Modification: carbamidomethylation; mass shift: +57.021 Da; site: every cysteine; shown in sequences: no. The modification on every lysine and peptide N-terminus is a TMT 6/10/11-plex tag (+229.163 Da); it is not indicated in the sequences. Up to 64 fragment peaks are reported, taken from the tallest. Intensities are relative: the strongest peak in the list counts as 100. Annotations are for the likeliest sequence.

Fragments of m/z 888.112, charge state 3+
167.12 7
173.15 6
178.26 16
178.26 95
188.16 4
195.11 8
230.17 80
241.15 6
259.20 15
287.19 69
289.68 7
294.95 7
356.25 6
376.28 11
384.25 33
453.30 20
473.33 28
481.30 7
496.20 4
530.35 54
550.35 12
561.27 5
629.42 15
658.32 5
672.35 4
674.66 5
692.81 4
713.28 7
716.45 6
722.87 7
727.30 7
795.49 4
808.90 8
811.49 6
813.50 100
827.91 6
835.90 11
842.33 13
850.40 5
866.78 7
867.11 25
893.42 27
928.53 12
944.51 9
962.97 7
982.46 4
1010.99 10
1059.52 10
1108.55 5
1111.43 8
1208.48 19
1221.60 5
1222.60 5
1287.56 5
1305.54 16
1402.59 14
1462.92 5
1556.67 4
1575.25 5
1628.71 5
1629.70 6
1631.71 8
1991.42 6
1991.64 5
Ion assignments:
mz,ion
376.28,y1 +K
473.33,y2 +P
530.35,y3 +G
629.42,y4 +V
716.45,y5 +S
813.50,y6 +P
928.53,y7 +D
287.19,b1 +G
384.25,b2 +P
481.30,b3 +P
944.51,b8
672.35,b11^2 +ENR
795.49,y6-18
259.20,a1
356.25,a2
453.30,a3
866.78,precursor-64^3
167.12,int(PP-28)
195.11,int(PP)
496.20,int(PPGDE)
561.27,int(PPPPGD)
230.17,tag ion
Possible sequences:
#1 GPPPPPGDENREM(ox)DDPSVGPK (confidence 99%)
Elemental formula: C108[13C]8H182N28[15N]2O39S
Share of listed intensity explained: 53%
Cleavages seen: 12 of 20
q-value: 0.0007
Residues the ladder does not order: P4-D8, E9-R11, E12-D14

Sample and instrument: In terms of species, the sample is from Cricetulus griseus. Proteins were cut into peptides with trypsin. Spectra were acquired by HCD fragmentation; the instrument was Orbitrap Fusion Lumos.